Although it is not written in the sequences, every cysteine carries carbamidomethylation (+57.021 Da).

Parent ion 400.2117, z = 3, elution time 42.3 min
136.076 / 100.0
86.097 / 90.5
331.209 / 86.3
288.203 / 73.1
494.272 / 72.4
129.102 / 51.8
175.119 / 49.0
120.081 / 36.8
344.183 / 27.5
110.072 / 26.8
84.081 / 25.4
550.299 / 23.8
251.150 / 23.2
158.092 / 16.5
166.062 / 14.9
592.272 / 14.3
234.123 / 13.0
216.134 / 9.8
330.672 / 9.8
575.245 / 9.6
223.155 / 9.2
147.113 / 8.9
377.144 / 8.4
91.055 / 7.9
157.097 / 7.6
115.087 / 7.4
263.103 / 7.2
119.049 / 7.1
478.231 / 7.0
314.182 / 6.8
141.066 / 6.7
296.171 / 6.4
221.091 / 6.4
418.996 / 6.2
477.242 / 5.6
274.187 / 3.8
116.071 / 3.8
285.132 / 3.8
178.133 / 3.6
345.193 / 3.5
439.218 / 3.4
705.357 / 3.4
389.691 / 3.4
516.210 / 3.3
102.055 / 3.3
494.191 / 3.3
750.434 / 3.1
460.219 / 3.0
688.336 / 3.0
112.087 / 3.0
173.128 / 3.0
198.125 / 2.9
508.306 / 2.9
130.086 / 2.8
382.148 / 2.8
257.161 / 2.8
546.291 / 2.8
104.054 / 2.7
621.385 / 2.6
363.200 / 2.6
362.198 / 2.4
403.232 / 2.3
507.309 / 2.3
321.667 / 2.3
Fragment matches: 175.119: y1, 274.187: y2, 331.209: y3, 494.272: y4, 216.134: b2, 363.200: b3, 478.231: b4, 592.272: b5, 705.357: b6, 158.092: y1-NH3, 257.161: y2-NH3, 314.182: y3-NH3, 477.242: y4-NH3, 198.125: b2-H2O, 345.193: b3-H2O, 460.219: b4-H2O, 575.245: b5-NH3, 688.336: b6-NH3, 129.102: int. GV-CO, 157.097: int. GV, 221.091: int. YG, 263.103: int. FD, 377.144: int. FDN, 84.081: imm(K-NH3), 86.097: imm(L/I), 112.087: imm(R-NH3), 120.081: imm(F), 136.076: imm(Y)
Candidate sequences:
1. SKFDNLYGVR (prob. 0.98)
PTMs: none
Formula: C54H83N15O16
Explained intensity: 66%
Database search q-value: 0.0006
From protein: Adenosylhomocysteinase (DPMN_193102, A0A9D3Y3L3)
Species: Dreissena polymorpha
Neutral mass: 1197.613 Da
Order not shown by the fragments: S1-K2

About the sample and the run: In terms of species, the sample is from Dreissena polymorpha. Proteins were subjected to digestion with trypsin. Instrument | Q Exactive HF.